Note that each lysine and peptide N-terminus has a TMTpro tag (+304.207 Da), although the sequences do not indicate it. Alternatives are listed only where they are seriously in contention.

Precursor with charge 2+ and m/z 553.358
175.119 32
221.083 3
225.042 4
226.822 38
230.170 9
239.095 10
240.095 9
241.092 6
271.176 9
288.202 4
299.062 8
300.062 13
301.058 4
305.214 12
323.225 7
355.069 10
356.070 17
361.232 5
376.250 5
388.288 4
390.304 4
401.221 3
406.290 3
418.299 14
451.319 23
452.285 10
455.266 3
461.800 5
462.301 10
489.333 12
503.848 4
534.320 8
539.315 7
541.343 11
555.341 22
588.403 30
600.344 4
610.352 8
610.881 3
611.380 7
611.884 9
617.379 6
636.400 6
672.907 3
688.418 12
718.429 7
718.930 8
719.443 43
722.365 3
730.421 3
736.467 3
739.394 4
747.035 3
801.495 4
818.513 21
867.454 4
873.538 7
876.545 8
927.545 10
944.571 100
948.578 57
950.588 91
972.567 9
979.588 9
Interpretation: LAVMVLR
Confidence: very high
Mods: only the fixed ones
Share of listed intensity explained: 24%
Backbone bonds with an ion: 6 of 6
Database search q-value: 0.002
Protein: Beta-galactosidase (lacZ, P00722)
Organism: Escherichia coli
Precursor neutral mass: 1104.701 Da
Fragment matches:
175.119 32 y1
221.083 3 n/a
225.042 4 n/a
226.822 38 n/a
230.170 9 n/a
239.095 10 n/a
240.095 9 n/a
241.092 6 n/a
271.176 9 y2-17
288.202 4 y2
299.062 8 n/a
300.062 13 n/a
301.058 4 n/a
305.214 12 whole tag
323.225 7 n/a
355.069 10 n/a
356.070 17 n/a
361.232 5 n/a
376.250 5 n/a
388.288 4 n/a
390.304 4 a1
401.221 3 int(AVMV)
406.290 3 n/a
418.299 14 b1
451.319 23 n/a
452.285 10 n/a
455.266 3 n/a
461.800 5 n/a
462.301 10 n/a
489.333 12 b2
503.848 4 n/a
534.320 8 n/a
539.315 7 n/a
541.343 11 n/a
555.341 22 n/a
588.403 30 b3
600.344 4 n/a
610.352 8 n/a
610.881 3 n/a
611.380 7 n/a
611.884 9 n/a
617.379 6 y5
636.400 6 n/a
672.907 3 n/a
688.418 12 y6
718.429 7 n/a
718.930 8 n/a
719.443 43 b4
722.365 3 n/a
730.421 3 n/a
736.467 3 n/a
739.394 4 n/a
747.035 3 n/a
801.495 4 n/a
818.513 21 b5
867.454 4 n/a
873.538 7 n/a
876.545 8 n/a
927.545 10 n/a
944.571 100 n/a
948.578 57 n/a
950.588 91 n/a
972.567 9 n/a
979.588 9 n/a

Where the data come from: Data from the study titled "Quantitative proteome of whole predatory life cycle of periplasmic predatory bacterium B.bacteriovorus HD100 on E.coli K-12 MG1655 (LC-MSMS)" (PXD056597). The sample was obtained from Bdellovibrio bacteriovorus HD100. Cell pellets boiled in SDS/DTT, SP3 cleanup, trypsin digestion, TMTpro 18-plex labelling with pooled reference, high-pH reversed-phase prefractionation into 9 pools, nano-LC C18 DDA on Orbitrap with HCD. Sample conditions: strain: HD100 and K-12 MG1655; material: cell pellet; genotype: wild type; medium: Ca/HEPES buffer. Proteolysis: trypsin. Spectrometer: Orbitrap Fusion Lumos.